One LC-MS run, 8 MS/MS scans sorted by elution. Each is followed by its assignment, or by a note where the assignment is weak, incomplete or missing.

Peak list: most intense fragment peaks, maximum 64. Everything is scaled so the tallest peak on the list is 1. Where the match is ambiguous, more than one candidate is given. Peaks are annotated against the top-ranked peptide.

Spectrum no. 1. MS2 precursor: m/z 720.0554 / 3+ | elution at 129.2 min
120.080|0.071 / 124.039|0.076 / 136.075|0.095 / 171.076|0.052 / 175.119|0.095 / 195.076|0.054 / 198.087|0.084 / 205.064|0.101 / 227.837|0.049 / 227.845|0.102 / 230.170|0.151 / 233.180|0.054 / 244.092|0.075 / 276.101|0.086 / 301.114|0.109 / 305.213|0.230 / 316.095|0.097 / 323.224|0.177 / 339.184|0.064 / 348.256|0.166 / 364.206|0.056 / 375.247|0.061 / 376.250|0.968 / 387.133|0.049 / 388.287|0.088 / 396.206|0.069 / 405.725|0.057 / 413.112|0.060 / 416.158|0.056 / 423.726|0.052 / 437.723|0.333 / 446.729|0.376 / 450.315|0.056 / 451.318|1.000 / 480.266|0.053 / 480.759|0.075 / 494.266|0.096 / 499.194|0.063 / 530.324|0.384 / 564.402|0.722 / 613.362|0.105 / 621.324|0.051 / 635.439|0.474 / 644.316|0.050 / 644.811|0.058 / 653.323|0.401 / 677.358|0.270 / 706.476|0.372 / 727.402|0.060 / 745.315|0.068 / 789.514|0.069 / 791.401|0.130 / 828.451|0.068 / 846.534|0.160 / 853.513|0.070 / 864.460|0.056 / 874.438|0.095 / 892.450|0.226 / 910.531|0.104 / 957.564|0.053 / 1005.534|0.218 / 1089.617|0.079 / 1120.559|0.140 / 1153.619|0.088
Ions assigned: 451.318 is y1 +K(+304.21) | 564.402 is y2 +L | 635.439 is y3 +A | 706.476 is y4 +A | 853.513 is y5 +M(+15.99) | 910.531 is y6 +G | 1153.619 is y8 +DQ | 376.250 is b1 +(+304.21)-A | 530.324 is b3 +PG | 677.358 is b4 +M(+15.99) | 791.401 is b5 +N | 892.450 is b6 +T | 1005.534 is b7 +I | 1120.559 is b8 +D | 789.514 is y5-64 | 846.534 is y6-64 | 1089.617 is y8-64 | 613.362 is b4-64 | 727.402 is b5-64 | 828.451 is b6-64 | 874.438 is b6-18 | 348.256 is a1 | 864.460 is a6 | 205.064 is int. GM(+15.99) | 244.092 is int. DQ | 276.101 is int. GM(+15.99)A | 301.114 is int. DQG | 416.158 is int. PGM(+15.99)N | 305.213 is cleaved tag
ID: (+304.21)-APGM(+15.99)NTIDQGM(+15.99)AALK(+304.21)
Confidence: high
Chemical formula: C79[13C]14H158N20[15N]4O29S2
Mass error: +1.1 ppm
Cleavages seen: 13 of 14
Residues whose order the peaks leave open: P2-G3

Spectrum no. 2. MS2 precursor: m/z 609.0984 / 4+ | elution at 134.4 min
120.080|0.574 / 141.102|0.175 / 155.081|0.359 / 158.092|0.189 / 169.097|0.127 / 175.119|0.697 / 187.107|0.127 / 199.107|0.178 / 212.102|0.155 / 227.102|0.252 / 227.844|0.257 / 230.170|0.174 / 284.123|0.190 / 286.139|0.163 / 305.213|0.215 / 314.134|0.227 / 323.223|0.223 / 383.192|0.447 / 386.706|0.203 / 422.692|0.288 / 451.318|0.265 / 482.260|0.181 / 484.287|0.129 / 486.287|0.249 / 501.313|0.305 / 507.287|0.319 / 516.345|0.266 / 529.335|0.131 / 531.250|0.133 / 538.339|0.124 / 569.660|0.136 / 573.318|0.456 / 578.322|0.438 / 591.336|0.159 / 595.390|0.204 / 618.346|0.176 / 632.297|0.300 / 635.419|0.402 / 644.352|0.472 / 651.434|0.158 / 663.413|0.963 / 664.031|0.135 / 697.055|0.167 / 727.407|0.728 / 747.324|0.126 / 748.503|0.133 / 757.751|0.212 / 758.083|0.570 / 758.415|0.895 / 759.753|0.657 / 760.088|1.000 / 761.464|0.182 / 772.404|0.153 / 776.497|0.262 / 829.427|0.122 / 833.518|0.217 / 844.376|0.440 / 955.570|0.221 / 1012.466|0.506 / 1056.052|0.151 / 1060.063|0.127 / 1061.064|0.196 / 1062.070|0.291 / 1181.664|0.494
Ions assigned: 175.119 is y1 +R | 501.313 is y5 | 727.407 is y7 +PE | 1181.664 is y11 | 591.336 is y11(2+) | 484.287 is b3(2+) +(+304.21)-DDK(+304.21) | 569.660 is b9(3+) | 664.031 is b12(3+) +PEG | 697.055 is b13(3+) +V | 158.092 is y1-17 | 618.346 is b5-17(2+) | 284.123 is int. PEG | 286.139 is int. EGV | 383.192 is int. PEGV | 482.260 is int. PEGVV | 120.080 is F immonium | 305.213 is cleaved tag
ID: (+304.21)-DDK(+304.21)ERPPFIPEGVVAR
Confidence: fairly high
Chemical formula: C97[13C]14H179N25[15N]4O31
Mass error: -1.1 ppm
Cleavages seen: 7 of 15
Residues whose order the peaks leave open: D1-K3, E4-R5, P6-I9, P10-E11, V14-A15

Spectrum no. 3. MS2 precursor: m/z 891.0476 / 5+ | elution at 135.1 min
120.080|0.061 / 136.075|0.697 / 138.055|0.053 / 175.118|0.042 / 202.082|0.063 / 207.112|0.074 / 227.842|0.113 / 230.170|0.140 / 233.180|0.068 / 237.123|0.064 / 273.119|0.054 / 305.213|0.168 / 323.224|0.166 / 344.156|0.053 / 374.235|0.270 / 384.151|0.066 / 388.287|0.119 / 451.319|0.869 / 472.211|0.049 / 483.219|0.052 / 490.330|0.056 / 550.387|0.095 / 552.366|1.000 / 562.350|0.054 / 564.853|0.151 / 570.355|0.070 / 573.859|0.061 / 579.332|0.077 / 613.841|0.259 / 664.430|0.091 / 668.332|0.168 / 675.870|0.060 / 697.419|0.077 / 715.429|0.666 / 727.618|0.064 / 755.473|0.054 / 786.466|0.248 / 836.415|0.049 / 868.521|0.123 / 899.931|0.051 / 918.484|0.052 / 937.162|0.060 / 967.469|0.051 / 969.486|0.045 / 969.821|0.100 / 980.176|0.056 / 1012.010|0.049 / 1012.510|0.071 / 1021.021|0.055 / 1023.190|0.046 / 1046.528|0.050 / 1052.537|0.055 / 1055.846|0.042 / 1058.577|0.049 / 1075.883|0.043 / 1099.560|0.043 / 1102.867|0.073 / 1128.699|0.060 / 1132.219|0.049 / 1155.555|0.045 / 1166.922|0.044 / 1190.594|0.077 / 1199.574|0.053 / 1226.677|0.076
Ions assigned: 451.319 is y1 +K(+304.21) | 552.366 is y2 +T | 715.429 is y3 +Y | 786.466 is y4 +A | 1058.577 is y8 | 472.211 is b1 +(+304.21)-S(+79.97) | 668.332 is b3 +PV | 579.332 is b5(2+) +GK(+304.21) | 969.486 is b19(3+) | 697.419 is y3-18 | 570.355 is b3-98 | 1226.677 is b6-98 | 613.841 is b6-98(2+) | 967.469 is b13-18(2+) | 202.082 is int. SGG | 273.119 is int. ASGG | 490.330 is int. GK(+304.21) | 562.350 is int. K(+304.21)E | 136.075 is Y immonium | 305.213 is cleaved tag | 969.821 is b19(3+) iso1
ID: (+304.21)-S(+79.97)PVGK(+304.21)S(+79.97)PPSTGSTYGSSQK(+304.21)EESAASGGAAYTK(+304.21)
Confidence: medium

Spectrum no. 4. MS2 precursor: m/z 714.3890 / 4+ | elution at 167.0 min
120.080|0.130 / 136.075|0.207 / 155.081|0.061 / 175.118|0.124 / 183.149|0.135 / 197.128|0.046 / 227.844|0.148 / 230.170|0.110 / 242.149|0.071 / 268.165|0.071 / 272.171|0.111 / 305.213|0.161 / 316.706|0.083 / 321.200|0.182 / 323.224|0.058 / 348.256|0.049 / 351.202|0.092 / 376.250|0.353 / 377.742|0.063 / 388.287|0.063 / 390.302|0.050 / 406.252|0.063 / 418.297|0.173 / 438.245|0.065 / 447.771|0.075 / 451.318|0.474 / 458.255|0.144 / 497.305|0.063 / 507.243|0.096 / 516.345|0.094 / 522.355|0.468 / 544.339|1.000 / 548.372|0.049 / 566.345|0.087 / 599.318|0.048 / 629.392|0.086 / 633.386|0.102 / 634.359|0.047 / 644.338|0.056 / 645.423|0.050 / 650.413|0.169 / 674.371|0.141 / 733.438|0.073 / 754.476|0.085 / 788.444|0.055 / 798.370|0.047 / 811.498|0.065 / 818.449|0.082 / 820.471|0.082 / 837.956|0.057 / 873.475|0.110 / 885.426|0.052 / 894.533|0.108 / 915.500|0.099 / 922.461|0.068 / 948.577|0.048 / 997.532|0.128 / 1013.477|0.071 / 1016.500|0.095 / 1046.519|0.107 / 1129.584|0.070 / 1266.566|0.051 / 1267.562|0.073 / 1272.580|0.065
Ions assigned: 451.318 is y1 +K(+304.21) | 522.355 is y2 +A | 650.413 is y3 +Q | 948.577 is y6 +GQL | 922.461 is y14(2+) | 376.250 is b1 +(+304.21)-A | 544.339 is b3 +PA | 754.476 is b5 +PL | 811.498 is b6 +G | 1046.519 is b18(2+) | 633.386 is y3-17 | 837.956 is y13-98(2+) | 873.475 is y14-98(2+) | 894.533 is b7-18 | 997.532 is b18-98(2+) | 348.256 is a1 | 516.345 is a3 | 242.149 is int. QL | 268.165 is int. PLG | 305.213 is cleaved tag
ID: (+304.21)-APAPLGTVADS(+79.97)LRASDGQLQAK(+304.21)
Confidence: low
Other contenders: (+304.21)-APAPLGTVADSLRAS(+79.97)DGQLQAK(+304.21) - very low; (+304.21)-APAPLGT(+79.97)VADSLRASDGQLQAK(+304.21) - very low
The peaks do not settle the modification site.

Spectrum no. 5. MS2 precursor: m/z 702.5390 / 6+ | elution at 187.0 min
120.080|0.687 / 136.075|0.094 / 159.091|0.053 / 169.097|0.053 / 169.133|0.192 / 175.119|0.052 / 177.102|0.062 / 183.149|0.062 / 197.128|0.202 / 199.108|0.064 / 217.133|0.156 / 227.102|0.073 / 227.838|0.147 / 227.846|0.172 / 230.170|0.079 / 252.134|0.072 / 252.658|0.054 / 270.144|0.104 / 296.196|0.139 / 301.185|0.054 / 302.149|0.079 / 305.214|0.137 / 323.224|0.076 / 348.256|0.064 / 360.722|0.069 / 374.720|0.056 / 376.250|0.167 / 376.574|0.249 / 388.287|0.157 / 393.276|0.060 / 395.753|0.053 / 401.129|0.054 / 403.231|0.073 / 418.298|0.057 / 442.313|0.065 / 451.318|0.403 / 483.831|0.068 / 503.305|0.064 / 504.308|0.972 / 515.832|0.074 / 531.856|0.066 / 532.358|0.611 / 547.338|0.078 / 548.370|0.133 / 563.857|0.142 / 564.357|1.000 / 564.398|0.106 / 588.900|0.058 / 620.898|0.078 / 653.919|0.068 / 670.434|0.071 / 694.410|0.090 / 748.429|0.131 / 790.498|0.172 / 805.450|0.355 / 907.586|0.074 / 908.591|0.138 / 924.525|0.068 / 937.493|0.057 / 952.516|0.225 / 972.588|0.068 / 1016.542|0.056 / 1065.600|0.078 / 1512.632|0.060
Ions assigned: 451.318 is y1 +K(+304.21) | 442.313 is y2(2+) +K(+304.21) | 515.832 is y3(2+) +M(+15.99) | 564.357 is y4(2+) +P | 376.574 is y4(3+) | 620.898 is y5(2+) +I | 670.434 is y6(2+) +V | 376.250 is b1 +(+304.21)-A | 504.308 is b2 +Q | 748.429 is b4 +PF | 805.450 is b5 +G | 952.516 is b6 +F | 1065.600 is b7 +I | 483.831 is y3-64(2+) | 532.358 is y4-64(2+) | 588.900 is y5-64(2+) | 348.256 is a1 | 924.525 is a6 | 169.097 is int. PA | 169.133 is int. PV-28 | 197.128 is int. PV | 199.108 is int. TP | 252.134 is int. PAT-18 | 270.144 is int. PAT | 296.196 is int. PVV | 302.149 is int. PFG | 120.080 is F immonium | 305.214 is cleaved tag
ID: (+304.21)-AQPFGFIDS(+79.97)DTDAEEERIPATPVVIPM(+15.99)K(+304.21)K(+304.21)
Confidence: low
Other contenders: (+304.21)-AQPFGFIDSDTDAEEERIPAT(+79.97)PVVIPM(+15.99)K(+304.21)K(+304.21) - very low; (+304.21)-AQPFGFIDSDT(+79.97)DAEEERIPATPVVIPM(+15.99)K(+304.21)K(+304.21) - very low
The peaks do not settle the modification site.

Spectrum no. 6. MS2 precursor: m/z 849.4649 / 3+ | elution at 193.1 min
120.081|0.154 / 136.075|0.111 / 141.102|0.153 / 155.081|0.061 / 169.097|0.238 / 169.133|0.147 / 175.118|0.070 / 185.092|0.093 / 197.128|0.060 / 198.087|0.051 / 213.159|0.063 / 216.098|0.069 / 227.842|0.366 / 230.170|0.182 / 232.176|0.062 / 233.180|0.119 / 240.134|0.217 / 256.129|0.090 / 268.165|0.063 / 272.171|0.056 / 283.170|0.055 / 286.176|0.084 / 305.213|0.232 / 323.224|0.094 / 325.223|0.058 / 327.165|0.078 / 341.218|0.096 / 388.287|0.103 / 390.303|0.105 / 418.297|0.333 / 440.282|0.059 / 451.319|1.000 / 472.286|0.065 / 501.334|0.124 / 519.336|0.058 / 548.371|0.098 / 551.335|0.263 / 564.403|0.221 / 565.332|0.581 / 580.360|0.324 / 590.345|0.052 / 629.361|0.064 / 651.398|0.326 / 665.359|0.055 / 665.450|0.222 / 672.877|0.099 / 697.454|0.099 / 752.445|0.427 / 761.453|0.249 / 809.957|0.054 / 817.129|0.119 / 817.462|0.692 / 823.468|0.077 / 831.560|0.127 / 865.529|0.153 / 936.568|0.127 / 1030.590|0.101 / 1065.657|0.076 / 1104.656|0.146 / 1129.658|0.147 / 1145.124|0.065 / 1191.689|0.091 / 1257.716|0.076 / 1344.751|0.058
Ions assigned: 451.319 is y1 +K(+304.21) | 580.360 is y2 +E | 651.398 is y3 +A | 752.445 is y4 +T | 865.529 is y5 +L | 936.568 is y6 +A | 1104.656 is y8 +PA | 1191.689 is y9 +S | 418.297 is b1 +(+304.21)-L | 565.332 is b2 +M(+15.99) | 761.453 is b4 +PV | 501.334 is b2-64 | 697.454 is b4-64 | 1030.590 is b7-98 | 1129.658 is b8-98 | 1257.716 is b9-98 | 1344.751 is b10-98 | 390.303 is a1 | 141.102 is int. PA-28 | 169.097 is int. PA | 169.133 is int. PV-28 | 185.092 is int. SP | 197.128 is int. PV | 198.087 is int. QS-18 | 216.098 is int. QS | 240.134 is int. PAA | 256.129 is int. SPA | 268.165 is int. ALT-18 | 286.176 is int. ALT | 327.165 is int. SPAA | 305.213 is cleaved tag
ID: (+304.21)-LM(+15.99)PVS(+79.97)LSVQSPAALTAEK(+304.21)
Confidence: fairly high
Other contenders: (+304.21)-LM(+15.99)PVSLS(+79.97)VQSPAALTAEK(+304.21) - very low
The peaks do not settle the modification site.
Chemical formula: C97[13C]14H191N22[15N]4O36PS
Mass error: +0.2 ppm
Cleavages seen: 11 of 17
Residues whose order the peaks leave open: P3-V4, S5-Q9, P11-A12

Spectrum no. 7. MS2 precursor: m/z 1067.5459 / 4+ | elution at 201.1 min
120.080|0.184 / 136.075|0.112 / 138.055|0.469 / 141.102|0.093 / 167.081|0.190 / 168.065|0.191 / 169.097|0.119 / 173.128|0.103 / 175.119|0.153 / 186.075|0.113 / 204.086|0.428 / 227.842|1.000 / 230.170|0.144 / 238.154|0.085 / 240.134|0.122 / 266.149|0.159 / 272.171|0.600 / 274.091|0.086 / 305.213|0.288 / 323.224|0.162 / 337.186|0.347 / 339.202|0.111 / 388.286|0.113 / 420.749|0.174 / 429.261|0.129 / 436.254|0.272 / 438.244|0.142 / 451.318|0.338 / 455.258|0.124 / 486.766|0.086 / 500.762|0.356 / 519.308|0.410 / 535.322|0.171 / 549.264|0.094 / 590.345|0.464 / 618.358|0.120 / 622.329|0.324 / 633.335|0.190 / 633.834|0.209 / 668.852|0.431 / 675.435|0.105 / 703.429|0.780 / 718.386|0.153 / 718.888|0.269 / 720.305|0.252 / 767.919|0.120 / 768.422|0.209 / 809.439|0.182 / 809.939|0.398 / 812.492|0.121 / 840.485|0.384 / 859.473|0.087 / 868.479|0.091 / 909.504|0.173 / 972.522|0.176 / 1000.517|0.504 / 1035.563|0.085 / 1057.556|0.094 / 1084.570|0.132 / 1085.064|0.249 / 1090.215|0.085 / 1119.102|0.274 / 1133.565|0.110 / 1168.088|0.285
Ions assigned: 175.119 is y1 +R | 272.171 is y2 +P | 720.305 is y6 | 519.308 is b2 +(+304.21)-VD | 590.345 is b3 +A | 703.429 is b4 +L | 840.485 is b5 +H | 420.749 is b5(2+) | 1000.517 is b6 +C(+57.02) | 500.762 is b6(2+) | 633.335 is b9(2+) +PPA | 668.852 is b10(2+) +A | 718.386 is b11(2+) +V | 767.919 is b12(2+) +V | 438.244 is y4-98 | 622.329 is y6-98 | 1035.563 is y17-98(2+) | 809.439 is b13-18(2+) | 909.504 is b15-18(2+) | 675.435 is a4 | 812.492 is a5 | 972.522 is a6 | 141.102 is int. PA-28 | 169.097 is int. PA | 240.134 is int. PAA | 266.149 is int. PPA | 337.186 is int. PPAA | 339.202 is int. PAAV | 436.254 is int. PPAAV | 535.322 is int. PPAAVV | 120.080 is F immonium | 305.213 is cleaved tag | 633.834 is b9(2+) iso1 | 768.422 is b12(2+) iso1
ID: (+304.21)-VDALHC(+57.02)PPAAVVTVTPS(+79.97)PEGVFSSLQAK(+304.21)PSPS(+79.97)PR
Confidence: very low
Other contenders: (+304.21)-VDALHC(+57.02)PPAAVVT(+79.97)VTPSPEGVFSSLQAK(+304.21)PSPS(+79.97)PR - very low; (+304.21)-VDALHC(+57.02)PPAAVVTVT(+79.97)PSPEGVFSSLQAK(+304.21)PSPS(+79.97)PR - very low
The peaks do not settle the modification site.

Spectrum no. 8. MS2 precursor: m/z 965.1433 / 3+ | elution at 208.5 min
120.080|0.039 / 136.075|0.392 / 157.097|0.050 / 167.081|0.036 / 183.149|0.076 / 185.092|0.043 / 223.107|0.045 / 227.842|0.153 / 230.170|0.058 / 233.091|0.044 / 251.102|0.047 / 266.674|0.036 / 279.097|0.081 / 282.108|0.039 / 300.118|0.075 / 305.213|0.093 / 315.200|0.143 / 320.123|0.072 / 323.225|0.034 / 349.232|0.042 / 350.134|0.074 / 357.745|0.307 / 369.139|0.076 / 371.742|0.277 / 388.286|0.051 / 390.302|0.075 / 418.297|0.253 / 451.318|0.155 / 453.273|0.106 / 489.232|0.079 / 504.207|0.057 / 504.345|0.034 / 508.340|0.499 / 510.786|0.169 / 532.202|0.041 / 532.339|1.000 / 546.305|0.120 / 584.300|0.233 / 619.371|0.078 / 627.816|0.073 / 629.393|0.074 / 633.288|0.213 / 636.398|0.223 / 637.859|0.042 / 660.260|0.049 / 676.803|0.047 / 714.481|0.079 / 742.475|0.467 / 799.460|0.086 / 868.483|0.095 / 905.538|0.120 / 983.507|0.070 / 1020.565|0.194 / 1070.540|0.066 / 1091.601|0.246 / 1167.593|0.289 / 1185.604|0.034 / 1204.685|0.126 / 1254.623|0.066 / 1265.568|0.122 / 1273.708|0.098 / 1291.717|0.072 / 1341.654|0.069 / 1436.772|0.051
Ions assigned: 451.318 is y1 +K(+304.21) | 508.340 is y2 +G | 636.398 is y3 +Q | 799.460 is y4 +Y | 1265.568 is y8 | 633.288 is y8(2+) | 676.803 is y9(2+) +S | 418.297 is b1 +(+304.21)-I | 532.339 is b2 +N | 629.393 is b3 +P | 742.475 is b4 +I | 905.538 is b5 +Y | 1020.565 is b6 +D | 1091.601 is b7 +A | 1204.685 is b8 +L | 1291.717 is b9 +S | 619.371 is y3-17 | 868.483 is y5-98 | 983.507 is y6-98 | 1070.540 is y7-98 | 1167.593 is y8-98 | 584.300 is y8-98(2+) | 1254.623 is y9-98 | 627.816 is y9-98(2+) | 1341.654 is y10-98 | 1273.708 is b9-18 | 1436.772 is b10-18 | 390.302 is a1 | 504.345 is a2 | 714.481 is a4 | 157.097 is int. SP-28 | 167.081 is int. SP-18 | 185.092 is int. SP | 223.107 is int. SY-28 | 233.091 is int. SY-18 | 251.102 is int. SY | 279.097 is int. YD | 282.108 is int. PSD-18 | 300.118 is int. PSD | 350.134 is int. YDA | 489.232 is int. PIYD | 136.075 is Y immonium | 305.213 is cleaved tag
ID: (+304.21)-INPIYDALSYSSPSDS(+79.97)YQGK(+304.21)
Confidence: fairly high
Chemical formula: C114[13C]14H196N25[15N]4O44P
Mass error: +0.0 ppm
Cleavages seen: 15 of 19
Residues whose order the peaks leave open: Y10-S11, P13-S16

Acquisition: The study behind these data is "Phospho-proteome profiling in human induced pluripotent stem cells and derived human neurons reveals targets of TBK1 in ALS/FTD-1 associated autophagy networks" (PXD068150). The sample comes from Homo sapiens. Sample details: method: TMTpro 18-plex, Orbitrap HCD MS2. Cleavage enzyme: trypsin. Peptide fragmentation: HCD.